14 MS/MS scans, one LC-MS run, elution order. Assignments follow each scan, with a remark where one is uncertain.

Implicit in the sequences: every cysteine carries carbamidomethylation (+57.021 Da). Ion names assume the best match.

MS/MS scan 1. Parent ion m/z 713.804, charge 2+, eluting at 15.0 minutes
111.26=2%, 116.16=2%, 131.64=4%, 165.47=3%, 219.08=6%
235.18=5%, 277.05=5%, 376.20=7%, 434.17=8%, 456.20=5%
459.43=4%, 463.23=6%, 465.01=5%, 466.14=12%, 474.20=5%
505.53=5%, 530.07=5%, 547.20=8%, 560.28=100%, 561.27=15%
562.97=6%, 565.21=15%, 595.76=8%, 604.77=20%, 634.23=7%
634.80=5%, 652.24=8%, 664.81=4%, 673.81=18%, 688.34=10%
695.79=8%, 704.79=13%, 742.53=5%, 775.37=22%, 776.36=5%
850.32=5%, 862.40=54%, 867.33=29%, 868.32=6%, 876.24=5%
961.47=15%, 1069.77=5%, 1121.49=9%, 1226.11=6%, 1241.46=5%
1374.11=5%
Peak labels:
* 376.20 = y3+ +SNR
* 463.23 = y4+ +S
* 560.28 = y5+ +P
* 688.34 = y6+ +Q
* 775.37 = y7+ +S
* 862.40 = y8+ +S
* 961.47 = y9+ +V
* 1121.49 = y10+ +C
* 604.77 = y11++ +S
* 219.08 = b2+ +MS
* 466.14 = b4+ +SC
* 565.21 = b5+ +V
* 652.24 = b6+ +S
* 867.33 = b8+ +SQ
* 595.76 = y11-H2O++
* 547.20 = b5-H2O+
* 634.23 = b6-H2O+
* 704.79 = precursor-H2O++
* 434.17 = internal-SSCV
Potential peptides:
1) MSSCVSSQPSSNR, probability 0.99

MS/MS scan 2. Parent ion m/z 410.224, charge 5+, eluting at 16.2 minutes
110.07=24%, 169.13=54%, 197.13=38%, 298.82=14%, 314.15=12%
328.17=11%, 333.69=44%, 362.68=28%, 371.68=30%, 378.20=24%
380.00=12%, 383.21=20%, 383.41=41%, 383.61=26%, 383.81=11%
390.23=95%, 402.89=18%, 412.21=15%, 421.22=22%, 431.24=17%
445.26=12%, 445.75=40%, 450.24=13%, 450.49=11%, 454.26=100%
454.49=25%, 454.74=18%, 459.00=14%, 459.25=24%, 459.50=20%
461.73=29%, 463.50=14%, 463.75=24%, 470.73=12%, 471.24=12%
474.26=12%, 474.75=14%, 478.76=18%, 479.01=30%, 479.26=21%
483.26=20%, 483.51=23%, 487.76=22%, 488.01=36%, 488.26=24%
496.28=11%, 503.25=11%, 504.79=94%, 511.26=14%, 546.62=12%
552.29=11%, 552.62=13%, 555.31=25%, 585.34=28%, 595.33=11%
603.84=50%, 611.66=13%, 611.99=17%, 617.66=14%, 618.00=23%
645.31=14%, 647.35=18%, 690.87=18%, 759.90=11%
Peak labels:
* 333.69 = y5++
* 390.23 = y6++ +I
* 454.26 = y7++ +Q
* 504.79 = y8++ +T
* 555.31 = y9++ +T
* 603.84 = y10++ +P
* 402.89 = y10+++
* 647.35 = y11++ +S
* 690.87 = y12++ +S
* 552.29 = y14+++ +HH
* 617.66 = y16+++ +PV
* 197.13 = b2+ +VP
* 421.22 = b8++
* 445.26 = y7-H2O++
* 445.75 = y7-NH3++
* 496.28 = y8-NH3++
* 412.21 = b8-H2O++
* 511.26 = b10-H2O++
* 169.13 = a2+
* 431.24 = internal-PPVH
* 645.31 = internal-PVHHSS
* 110.07 = immonium H
* 552.62 = y14+++ isotope
* 618.00 = y16+++ isotope
Potential peptides:
1) VPPVHHSSPTTQITHRPR, probability 0.99

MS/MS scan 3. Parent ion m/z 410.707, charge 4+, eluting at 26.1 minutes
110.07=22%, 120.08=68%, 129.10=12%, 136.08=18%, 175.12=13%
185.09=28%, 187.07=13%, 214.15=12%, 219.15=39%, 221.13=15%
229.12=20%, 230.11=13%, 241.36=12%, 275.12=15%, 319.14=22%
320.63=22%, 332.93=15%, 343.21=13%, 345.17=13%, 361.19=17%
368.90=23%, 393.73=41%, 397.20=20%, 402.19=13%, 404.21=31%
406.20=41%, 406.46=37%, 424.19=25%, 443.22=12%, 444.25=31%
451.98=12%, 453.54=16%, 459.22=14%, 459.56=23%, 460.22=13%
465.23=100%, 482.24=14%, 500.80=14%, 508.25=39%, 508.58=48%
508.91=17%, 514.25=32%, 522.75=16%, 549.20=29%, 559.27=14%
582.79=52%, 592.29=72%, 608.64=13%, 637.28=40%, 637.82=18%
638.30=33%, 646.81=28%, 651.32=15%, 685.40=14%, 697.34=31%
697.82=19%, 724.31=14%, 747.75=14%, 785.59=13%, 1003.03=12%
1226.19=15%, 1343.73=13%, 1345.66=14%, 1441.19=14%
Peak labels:
* 175.12 = y1+ +R
* 482.24 = y7++
* 582.79 = y9++ +NS
* 646.81 = y10++ +Q
* 697.34 = y11++ +T
* 465.23 = y11+++
* 514.25 = y12+++ +F
* 637.82 = y10-H2O++
* 638.30 = y10-NH3++
* 459.22 = b4-NH3+
* 219.15 = a2+
* 406.20 = precursor-H2O++++
* 110.07 = immonium H
* 120.08 = immonium F
* 406.46 = precursor-H2O++++ isotope
Potential peptides:
1) VFTQNSHLTNHWR, probability 0.98

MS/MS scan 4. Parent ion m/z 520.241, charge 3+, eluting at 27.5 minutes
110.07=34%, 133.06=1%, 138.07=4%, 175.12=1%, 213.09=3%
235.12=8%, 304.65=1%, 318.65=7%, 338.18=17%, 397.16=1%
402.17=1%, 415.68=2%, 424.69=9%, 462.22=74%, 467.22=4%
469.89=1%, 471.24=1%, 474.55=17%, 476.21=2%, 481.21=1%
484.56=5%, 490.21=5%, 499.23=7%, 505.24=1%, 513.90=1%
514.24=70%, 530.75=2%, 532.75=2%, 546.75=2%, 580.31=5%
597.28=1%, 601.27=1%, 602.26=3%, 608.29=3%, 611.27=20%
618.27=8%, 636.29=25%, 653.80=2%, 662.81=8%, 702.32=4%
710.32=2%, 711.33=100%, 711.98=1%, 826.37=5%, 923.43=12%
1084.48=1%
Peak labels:
* 175.12 = y1+ +R
* 338.18 = y2+ +Y
* 467.22 = y3+ +E
* 580.31 = y4+ +I
* 826.37 = y6+ +DM
* 923.43 = y7+ +P
* 462.22 = y7++
* 530.75 = y8++ +H
* 662.81 = y10++ +TY
* 711.33 = y11++ +P
* 474.55 = y11+++
* 235.12 = b2+ +HP
* 499.23 = b4+ +TY
* 636.29 = b5+ +H
* 318.65 = b5++
* 424.69 = b7++ +PD
* 490.21 = b8++ +M
* 546.75 = b9++ +I
* 611.27 = b10++ +E
* 653.80 = y10-H2O++
* 702.32 = y11-H2O++
* 481.21 = b4-H2O+
* 618.27 = b5-H2O+
* 415.68 = b7-H2O++
* 602.26 = b10-H2O++
* 471.24 = a4+
* 608.29 = a5+
* 514.24 = precursor-H2O+++
* 213.09 = internal-PD
* 402.17 = internal-TYH
* 110.07 = immonium H
Potential peptides:
1) HPTYHPDMIEYR, probability 0.99

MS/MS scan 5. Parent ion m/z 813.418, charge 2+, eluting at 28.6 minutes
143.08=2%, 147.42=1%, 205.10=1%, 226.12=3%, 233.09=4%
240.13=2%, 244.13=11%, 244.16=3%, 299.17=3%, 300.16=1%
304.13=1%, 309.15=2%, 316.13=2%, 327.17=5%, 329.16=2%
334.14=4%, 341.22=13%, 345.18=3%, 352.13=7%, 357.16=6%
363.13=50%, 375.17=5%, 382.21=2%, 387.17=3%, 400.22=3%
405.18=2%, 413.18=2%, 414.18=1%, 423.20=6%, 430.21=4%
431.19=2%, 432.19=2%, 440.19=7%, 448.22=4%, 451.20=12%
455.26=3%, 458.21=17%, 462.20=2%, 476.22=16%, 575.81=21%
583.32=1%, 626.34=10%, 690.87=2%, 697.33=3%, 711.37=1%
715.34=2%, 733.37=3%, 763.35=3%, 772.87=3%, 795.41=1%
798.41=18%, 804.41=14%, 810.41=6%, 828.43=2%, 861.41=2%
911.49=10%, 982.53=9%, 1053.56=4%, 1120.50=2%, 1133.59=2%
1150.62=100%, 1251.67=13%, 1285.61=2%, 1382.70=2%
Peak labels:
* 244.16 = y2+ +PK
* 341.22 = y3+ +P
* 455.26 = y4+ +N
* 583.32 = y5+ +Q
* 711.37 = y6+ +Q
* 798.41 = y7+ +S
* 911.49 = y8+ +I
* 982.53 = y9+ +A
* 1053.56 = y10+ +A
* 1150.62 = y11+ +P
* 575.81 = y11++
* 1251.67 = y12+ +T
* 626.34 = y12++
* 1382.70 = y13+ +M
* 143.08 = b2+ +AA
* 244.13 = b3+ +T
* 375.17 = b4+ +M
* 476.22 = b5+ +T
* 715.34 = b8+ +PAA
* 828.43 = b9+ +I
* 1285.61 = b13+
* 1133.59 = y11-NH3+
* 733.37 = y14-H2O++
* 226.12 = b3-H2O+
* 357.16 = b4-H2O+
* 458.21 = b5-H2O+
* 697.33 = b8-H2O+
* 810.41 = b9-H2O+
* 448.22 = a5+
* 804.41 = precursor-H2O++
* 205.10 = internal-TM-CO
* 233.09 = internal-TM
* 240.13 = internal-PAA
* 304.13 = internal-ATM
* 309.15 = internal-NPP
* 316.13 = internal-TMT-H2O
* 334.14 = internal-TMT
* 400.22 = internal-AISQ
* 405.18 = internal-ATMT
* 431.19 = internal-TMTP
Potential peptides:
1) AATMTPAAISQQNPPK, probability 0.99

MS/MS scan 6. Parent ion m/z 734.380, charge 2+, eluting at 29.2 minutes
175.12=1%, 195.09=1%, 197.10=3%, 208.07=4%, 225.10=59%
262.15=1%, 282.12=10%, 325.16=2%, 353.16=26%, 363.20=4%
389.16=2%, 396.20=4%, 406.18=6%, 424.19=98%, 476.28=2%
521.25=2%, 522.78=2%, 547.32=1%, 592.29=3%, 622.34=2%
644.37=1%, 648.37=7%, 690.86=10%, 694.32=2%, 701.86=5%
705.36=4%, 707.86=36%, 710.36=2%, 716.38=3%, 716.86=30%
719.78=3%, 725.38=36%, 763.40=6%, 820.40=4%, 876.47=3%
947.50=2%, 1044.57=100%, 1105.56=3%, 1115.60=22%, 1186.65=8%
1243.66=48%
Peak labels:
* 175.12 = y1+ +R
* 262.15 = y2+ +S
* 363.20 = y3+ +T
* 476.28 = y4+ +I
* 547.32 = y5+ +A
* 648.37 = y6+ +T
* 763.40 = y7+ +D
* 876.47 = y8+ +L
* 947.50 = y9+ +A
* 1044.57 = y10+ +P
* 522.78 = y10++
* 1115.60 = y11+ +A
* 1186.65 = y12+ +A
* 1243.66 = y13+ +G
* 622.34 = y13++
* 690.86 = y14++ +H
* 225.10 = b2+ +SH
* 282.12 = b3+ +G
* 353.16 = b4+ +A
* 424.19 = b5+ +A
* 521.25 = b6+ +P
* 592.29 = b7+ +A
* 705.36 = b8+ +L
* 820.40 = b9+ +D
* 1105.56 = b12+ +TAI
* 406.18 = b5-H2O+
* 197.10 = a2+
* 325.16 = a4+
* 396.20 = a5+
* 725.38 = precursor-H2O++
* 195.09 = internal-HG
Potential peptides:
1) SHGAAPALDTAITSR, probability 0.99

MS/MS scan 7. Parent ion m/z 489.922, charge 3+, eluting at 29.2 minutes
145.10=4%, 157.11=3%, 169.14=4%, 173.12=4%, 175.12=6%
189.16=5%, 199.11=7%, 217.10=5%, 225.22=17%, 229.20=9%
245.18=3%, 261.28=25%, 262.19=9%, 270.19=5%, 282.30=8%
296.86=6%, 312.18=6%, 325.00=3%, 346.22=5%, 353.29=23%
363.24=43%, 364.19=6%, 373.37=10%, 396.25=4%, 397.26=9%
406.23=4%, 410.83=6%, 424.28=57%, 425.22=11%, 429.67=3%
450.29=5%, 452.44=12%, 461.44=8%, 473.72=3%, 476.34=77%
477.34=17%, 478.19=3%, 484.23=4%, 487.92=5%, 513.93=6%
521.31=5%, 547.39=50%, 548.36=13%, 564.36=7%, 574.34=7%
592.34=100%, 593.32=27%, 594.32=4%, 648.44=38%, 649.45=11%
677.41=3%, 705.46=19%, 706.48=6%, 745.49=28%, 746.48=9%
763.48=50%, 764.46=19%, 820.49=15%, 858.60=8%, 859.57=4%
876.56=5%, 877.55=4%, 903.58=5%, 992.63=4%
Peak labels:
* 175.12 = y1+ +R
Potential peptides:
1) SHGAAPALDTAITSR, probability 0.60

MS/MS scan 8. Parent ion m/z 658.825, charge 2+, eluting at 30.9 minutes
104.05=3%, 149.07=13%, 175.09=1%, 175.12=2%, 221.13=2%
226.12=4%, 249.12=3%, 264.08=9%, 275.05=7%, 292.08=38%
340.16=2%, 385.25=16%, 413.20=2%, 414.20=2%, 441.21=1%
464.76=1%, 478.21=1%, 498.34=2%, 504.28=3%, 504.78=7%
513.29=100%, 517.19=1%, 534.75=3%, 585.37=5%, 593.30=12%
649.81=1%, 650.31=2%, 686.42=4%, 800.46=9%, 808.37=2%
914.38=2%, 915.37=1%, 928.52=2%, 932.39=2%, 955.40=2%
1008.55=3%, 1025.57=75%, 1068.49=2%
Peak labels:
* 175.12 = y1+ +R
* 385.25 = y3+ +PI
* 498.34 = y4+ +I
* 585.37 = y5+ +S
* 686.42 = y6+ +T
* 800.46 = y7+ +N
* 928.52 = y8+ +Q
* 464.76 = y8++
* 1025.57 = y9+ +P
* 513.29 = y9++
* 593.30 = y10++ +C
* 292.08 = b2+ +MC
* 517.19 = b4+ +PQ
* 932.39 = b8+
* 1008.55 = y9-NH3+
* 504.28 = y9-H2O++
* 504.78 = y9-NH3++
* 914.38 = b8-H2O+
* 915.37 = b8-NH3+
* 264.08 = a2+
* 649.81 = precursor-H2O++
* 650.31 = precursor-NH3++
* 226.12 = internal-PQ
* 340.16 = internal-PQN
* 441.21 = internal-PQNT
* 104.05 = immonium M
Potential peptides:
1) MCPQNTSIPIR, probability 0.99

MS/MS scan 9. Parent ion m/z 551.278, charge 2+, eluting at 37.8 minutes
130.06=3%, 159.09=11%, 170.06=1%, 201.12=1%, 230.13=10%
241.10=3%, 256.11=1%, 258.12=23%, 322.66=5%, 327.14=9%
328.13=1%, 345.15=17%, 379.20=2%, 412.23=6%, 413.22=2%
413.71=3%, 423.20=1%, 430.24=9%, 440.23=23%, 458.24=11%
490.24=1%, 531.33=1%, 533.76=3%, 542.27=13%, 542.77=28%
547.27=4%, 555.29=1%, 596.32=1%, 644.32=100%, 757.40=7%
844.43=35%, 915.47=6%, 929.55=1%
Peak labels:
* 490.24 = y4+
* 547.27 = y5+ +G
* 644.32 = y6+ +P
* 322.66 = y6++
* 757.40 = y7+ +L
* 379.20 = y7++
* 844.43 = y8+ +S
* 915.47 = y9+ +A
* 258.12 = b2+ +WA
* 345.15 = b3+ +S
* 458.24 = b4+ +L
* 555.29 = b5+ +P
* 413.71 = y8-H2O++
* 327.14 = b3-H2O+
* 440.23 = b4-H2O+
* 230.13 = a2+
* 430.24 = a4+
* 542.27 = precursor-H2O++
* 542.77 = precursor-NH3++
* 201.12 = internal-SL
* 159.09 = immonium W
Potential peptides:
1) WASLPGPSMR, probability 0.99

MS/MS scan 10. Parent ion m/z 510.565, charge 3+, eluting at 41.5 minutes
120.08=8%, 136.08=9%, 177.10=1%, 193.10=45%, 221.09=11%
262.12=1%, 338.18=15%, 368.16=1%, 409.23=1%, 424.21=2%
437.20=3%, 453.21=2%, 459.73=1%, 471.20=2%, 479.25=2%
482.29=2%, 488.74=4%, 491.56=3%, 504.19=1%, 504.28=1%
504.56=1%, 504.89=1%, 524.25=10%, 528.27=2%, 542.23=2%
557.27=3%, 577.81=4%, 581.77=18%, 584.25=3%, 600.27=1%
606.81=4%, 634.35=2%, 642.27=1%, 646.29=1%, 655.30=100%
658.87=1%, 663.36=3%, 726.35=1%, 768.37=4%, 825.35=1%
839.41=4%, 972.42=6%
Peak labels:
* 338.18 = y2+ +YR
* 453.21 = y3+ +D
* 584.25 = y4+ +M
* 768.37 = y6+ +LA
* 839.41 = y7+ +A
* 488.74 = y8++ +H
* 524.25 = y9++ +A
* 581.77 = y10++ +D
* 655.30 = y11++ +F
* 437.20 = y11+++
* 491.56 = y12+++ +Y
* 221.09 = b2+ +GY
* 368.16 = b3+ +F
* 646.29 = y11-H2O++
* 193.10 = a2+
* 504.56 = precursor-H2O+++
* 504.89 = precursor-NH3+++
* 471.20 = internal-FDAH
* 120.08 = immonium F
* 136.08 = immonium Y
Potential peptides:
1) GYFDAHALAMDYR, probability 0.99

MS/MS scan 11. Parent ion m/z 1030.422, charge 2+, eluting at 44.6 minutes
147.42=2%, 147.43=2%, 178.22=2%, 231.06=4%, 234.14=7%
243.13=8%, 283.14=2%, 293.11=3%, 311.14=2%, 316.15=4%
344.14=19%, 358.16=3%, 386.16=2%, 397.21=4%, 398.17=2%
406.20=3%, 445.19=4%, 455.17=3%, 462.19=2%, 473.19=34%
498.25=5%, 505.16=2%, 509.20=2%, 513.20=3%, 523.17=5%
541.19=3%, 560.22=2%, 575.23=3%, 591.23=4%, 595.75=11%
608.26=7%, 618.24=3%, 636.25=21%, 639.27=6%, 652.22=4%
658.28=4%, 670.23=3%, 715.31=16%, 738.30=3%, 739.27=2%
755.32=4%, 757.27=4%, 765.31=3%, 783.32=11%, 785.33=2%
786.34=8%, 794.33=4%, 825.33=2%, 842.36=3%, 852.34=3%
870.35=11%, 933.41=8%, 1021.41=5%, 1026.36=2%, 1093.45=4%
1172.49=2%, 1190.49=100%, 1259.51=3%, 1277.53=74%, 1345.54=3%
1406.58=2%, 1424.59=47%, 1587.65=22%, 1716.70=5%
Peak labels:
* 234.14 = y2+ +SK
* 397.21 = y3+ +Y
* 498.25 = y4+ +T
* 658.28 = y5+ +C
* 715.31 = y6+ +G
* 786.34 = y7+ +A
* 933.41 = y8+ +F
* 1093.45 = y9+ +C
* 1190.49 = y10+ +P
* 595.75 = y10++
* 1277.53 = y11+ +S
* 639.27 = y11++
* 1424.59 = y12+ +F
* 1587.65 = y13+ +Y
* 794.33 = y13++
* 1716.70 = y14+ +E
* 231.06 = b2+ +DD
* 344.14 = b3+ +I
* 473.19 = b4+ +E
* 636.25 = b5+ +Y
* 783.32 = b6+ +F
* 870.35 = b7+ +S
* 1345.54 = b11+
* 1172.49 = y10-H2O+
* 1259.51 = y11-H2O+
* 1406.58 = y12-H2O+
* 785.33 = y13-H2O++
* 455.17 = b4-H2O+
* 618.24 = b5-H2O+
* 765.31 = b6-H2O+
* 852.34 = b7-H2O+
* 316.15 = a3+
* 445.19 = a4+
* 608.26 = a5+
* 755.32 = a6+
* 842.36 = a7+
* 1021.41 = precursor-H2O++
* 243.13 = internal-IE
* 283.14 = internal-YF-CO
* 293.11 = internal-EY
* 311.14 = internal-YF
* 358.16 = internal-DIE
* 398.17 = internal-YFS
* 406.20 = internal-IEY
Potential peptides:
1) DDIEYFSPCFAGCTYSK, probability 0.99

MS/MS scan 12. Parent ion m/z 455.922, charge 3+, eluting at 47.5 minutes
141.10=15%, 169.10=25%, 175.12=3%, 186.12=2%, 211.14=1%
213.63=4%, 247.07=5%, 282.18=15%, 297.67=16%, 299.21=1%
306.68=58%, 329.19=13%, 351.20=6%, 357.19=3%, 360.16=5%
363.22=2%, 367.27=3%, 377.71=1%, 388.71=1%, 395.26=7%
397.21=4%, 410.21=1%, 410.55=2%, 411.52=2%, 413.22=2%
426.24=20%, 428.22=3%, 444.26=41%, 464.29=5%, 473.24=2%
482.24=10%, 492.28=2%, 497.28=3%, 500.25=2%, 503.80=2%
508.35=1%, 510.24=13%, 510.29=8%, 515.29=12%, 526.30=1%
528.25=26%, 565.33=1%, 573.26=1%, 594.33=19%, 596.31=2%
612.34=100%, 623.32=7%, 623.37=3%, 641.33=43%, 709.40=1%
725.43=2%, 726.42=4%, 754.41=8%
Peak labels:
* 175.12 = y1+ +R
* 444.26 = y4+ +PTA
* 515.29 = y5+ +A
* 612.34 = y6+ +P
* 306.68 = y6++
* 725.43 = y7+ +L
* 363.22 = y7++
* 503.80 = y10++ +PAL
* 247.07 = b2+ +MD
* 360.16 = b3+ +L
* 528.25 = b5+ +PA
* 641.33 = b6+ +L
* 754.41 = b7+ +L
* 329.19 = y3-H2O+
* 426.24 = y4-H2O+
* 213.63 = y4-H2O++
* 497.28 = y5-H2O+
* 594.33 = y6-H2O+
* 297.67 = y6-H2O++
* 510.24 = b5-H2O+
* 623.32 = b6-H2O+
* 500.25 = a5+
* 726.42 = a7+
* 141.10 = internal-PA-CO
* 169.10 = internal-PA
* 211.14 = internal-LP
* 282.18 = internal-LPA
* 395.26 = internal-LPAL
* 397.21 = internal-DLPA
Potential peptides:
1) MDLPALLPAPTAR, probability 0.99

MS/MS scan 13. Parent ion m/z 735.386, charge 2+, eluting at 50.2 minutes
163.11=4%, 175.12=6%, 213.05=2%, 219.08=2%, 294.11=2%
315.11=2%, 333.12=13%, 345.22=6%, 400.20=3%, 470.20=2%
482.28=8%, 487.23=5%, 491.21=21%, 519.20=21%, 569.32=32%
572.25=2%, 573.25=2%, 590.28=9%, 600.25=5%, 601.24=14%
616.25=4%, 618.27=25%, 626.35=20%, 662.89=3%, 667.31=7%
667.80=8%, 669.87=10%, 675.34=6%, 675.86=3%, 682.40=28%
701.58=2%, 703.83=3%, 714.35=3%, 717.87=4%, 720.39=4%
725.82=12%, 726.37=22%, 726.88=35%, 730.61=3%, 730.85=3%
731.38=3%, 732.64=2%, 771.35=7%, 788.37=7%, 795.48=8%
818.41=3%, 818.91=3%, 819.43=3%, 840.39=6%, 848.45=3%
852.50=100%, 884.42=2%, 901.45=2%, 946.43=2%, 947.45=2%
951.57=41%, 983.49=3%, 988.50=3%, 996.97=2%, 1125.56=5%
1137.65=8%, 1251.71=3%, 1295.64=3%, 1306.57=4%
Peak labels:
* 175.12 = y1+ +R
* 345.22 = y3+ +GL
* 482.28 = y4+ +H
* 569.32 = y5+ +S
* 682.40 = y6+ +L
* 795.48 = y7+ +I
* 852.50 = y8+ +G
* 951.57 = y9+ +V
* 1137.65 = y10+ +W
* 1251.71 = y11+ +N
* 626.35 = y11++
* 669.87 = y12++ +S
* 219.08 = b2+ +MS
* 333.12 = b3+ +N
* 519.20 = b4+ +W
* 618.27 = b5+ +V
* 788.37 = b7+ +GI
* 901.45 = b8+ +L
* 988.50 = b9+ +S
* 1125.56 = b10+ +H
* 1295.64 = b12+ +GL
* 315.11 = b3-H2O+
* 601.24 = b5-NH3+
* 771.35 = b7-NH3+
* 491.21 = a4+
* 590.28 = a5+
* 487.23 = internal-SNWV
Potential peptides:
1) MSNWVGILSHGLR, probability 0.99

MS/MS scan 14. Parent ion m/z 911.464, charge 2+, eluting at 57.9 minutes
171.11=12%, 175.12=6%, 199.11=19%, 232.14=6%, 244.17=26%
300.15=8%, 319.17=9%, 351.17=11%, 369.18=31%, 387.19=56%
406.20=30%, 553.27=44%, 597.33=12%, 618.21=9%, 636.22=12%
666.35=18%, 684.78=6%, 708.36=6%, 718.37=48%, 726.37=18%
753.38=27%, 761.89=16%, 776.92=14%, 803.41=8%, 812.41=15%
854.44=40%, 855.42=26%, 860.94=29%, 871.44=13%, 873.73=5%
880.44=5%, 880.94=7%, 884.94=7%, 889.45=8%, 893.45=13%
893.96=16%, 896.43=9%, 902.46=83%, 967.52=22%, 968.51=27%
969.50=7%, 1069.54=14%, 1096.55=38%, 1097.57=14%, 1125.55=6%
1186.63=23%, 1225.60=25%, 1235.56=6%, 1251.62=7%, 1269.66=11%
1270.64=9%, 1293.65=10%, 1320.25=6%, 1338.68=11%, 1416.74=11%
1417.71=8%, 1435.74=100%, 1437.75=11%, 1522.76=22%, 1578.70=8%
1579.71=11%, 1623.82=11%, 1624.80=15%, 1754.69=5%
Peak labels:
* 175.12 = y1+ +R
* 232.14 = y2+ +G
* 319.17 = y3+ +S
* 406.20 = y4+ +S
* 553.27 = y5+ +F
* 666.35 = y6+ +L
* 753.38 = y7+ +S
* 854.44 = y8+ +T
* 967.52 = y9+ +L
* 1096.55 = y10+ +E
* 1225.60 = y11+ +E
* 1338.68 = y12+ +L
* 1435.74 = y13+ +P
* 718.37 = y13++
* 1522.76 = y14+ +S
* 761.89 = y14++
* 1623.82 = y15+ +T
* 812.41 = y15++
* 860.94 = y16++ +P
* 199.11 = b2+ +TP
* 300.15 = b3+ +T
* 387.19 = b4+ +S
* 597.33 = b6+ +PL
* 726.37 = b7+ +E
* 1069.54 = b10+ +ELT
* 1269.66 = b12+ +SL
* 1416.74 = b13+ +F
* 1417.71 = y13-H2O+
* 803.41 = y15-H2O++
* 369.18 = b4-H2O+
* 708.36 = b7-H2O+
* 171.11 = a2+
* 902.46 = precursor-H2O++
Potential peptides:
1) TPTSPLEELTSLFSSGR, probability 0.99

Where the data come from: Recorded for this sample: run type: standard. Fragmentation mode: HCD. The peptides are synthetic standards.